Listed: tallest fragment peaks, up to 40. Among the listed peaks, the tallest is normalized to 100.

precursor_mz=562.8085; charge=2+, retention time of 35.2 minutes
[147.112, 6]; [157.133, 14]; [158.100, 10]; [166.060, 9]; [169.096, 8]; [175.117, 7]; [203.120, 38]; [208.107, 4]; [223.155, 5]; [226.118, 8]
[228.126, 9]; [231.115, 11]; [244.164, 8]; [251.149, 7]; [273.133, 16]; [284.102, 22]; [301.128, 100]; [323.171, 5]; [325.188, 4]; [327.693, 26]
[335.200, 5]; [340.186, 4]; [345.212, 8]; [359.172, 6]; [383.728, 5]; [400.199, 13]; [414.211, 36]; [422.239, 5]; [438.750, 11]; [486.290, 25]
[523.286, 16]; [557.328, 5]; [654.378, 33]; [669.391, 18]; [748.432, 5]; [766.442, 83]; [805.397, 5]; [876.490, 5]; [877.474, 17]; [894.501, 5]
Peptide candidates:
  MVQPPQVTPK	0.99
PTMs: none | Elemental formula: C50H85N13O14S | Matched intensity: 42% | Backbone bonds with an ion: 6 of 9 | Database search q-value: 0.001 | Peptide ends: one end was not made by the enzyme | Order taken from the database: M1-V2, P5-V7
Fragment annotation: 147.112 -> y1 | 203.120 -> a2 | 231.115 -> b2 | 244.164 -> y2 | 323.171 -> QPP internal | 325.188 -> VQP internal | 335.200 -> y6^2 | 345.212 -> y3 | 359.172 -> b3 | 383.728 -> y7^2 | 422.239 -> VQPP internal | 438.750 -> y8-H2O^2 | 523.286 -> PPQVT internal | 669.391 -> y6 | 748.432 -> y7-H2O | 766.442 -> y7 | 876.490 -> y8-H2O | 877.474 -> y8-NH3 | 894.501 -> y8

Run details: Origin (species): Arabidopsis thaliana. Digestion enzyme: trypsin.